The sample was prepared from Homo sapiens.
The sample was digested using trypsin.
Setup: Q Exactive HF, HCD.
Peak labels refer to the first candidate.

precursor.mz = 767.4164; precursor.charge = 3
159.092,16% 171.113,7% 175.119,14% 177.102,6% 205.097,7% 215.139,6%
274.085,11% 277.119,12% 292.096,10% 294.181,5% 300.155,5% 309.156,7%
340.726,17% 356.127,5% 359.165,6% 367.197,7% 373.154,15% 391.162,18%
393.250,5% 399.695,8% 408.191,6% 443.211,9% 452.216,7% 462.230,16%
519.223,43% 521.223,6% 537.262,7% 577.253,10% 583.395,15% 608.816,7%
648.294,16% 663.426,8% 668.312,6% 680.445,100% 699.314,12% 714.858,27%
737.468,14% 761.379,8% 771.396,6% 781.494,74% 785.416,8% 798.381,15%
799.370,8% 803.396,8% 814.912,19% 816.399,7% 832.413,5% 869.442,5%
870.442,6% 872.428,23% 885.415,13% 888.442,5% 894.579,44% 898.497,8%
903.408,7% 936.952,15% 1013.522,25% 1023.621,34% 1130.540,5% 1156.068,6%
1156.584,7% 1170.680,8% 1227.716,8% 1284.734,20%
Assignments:
171.11  int LG
175.12  y1
177.10  int GF-CO
205.10  int GF
215.14  int IT
274.09  b2-H2O
277.12  int FE
292.10  b2
294.18  int PPV
340.73  y6++
373.15  b3-H2O
391.16  b3
393.25  int PPVV
519.22  b4
583.40  y5
663.43  y6-NH3
680.45  y6
699.31  b6-H2O
781.49  y7
798.38  b7-H2O
799.37  b7-NH3
816.40  b7
885.42  b8-H2O
894.58  y8
1023.62  y9
1130.54  b11
1170.68  y10
1227.72  y11
1284.73  y12
Proposed peptides:
- [+57.0215]-M[+15.9949]SVQPTVSLGGFEITPPVVLR 0.65
Observed mass: 2299.227 Da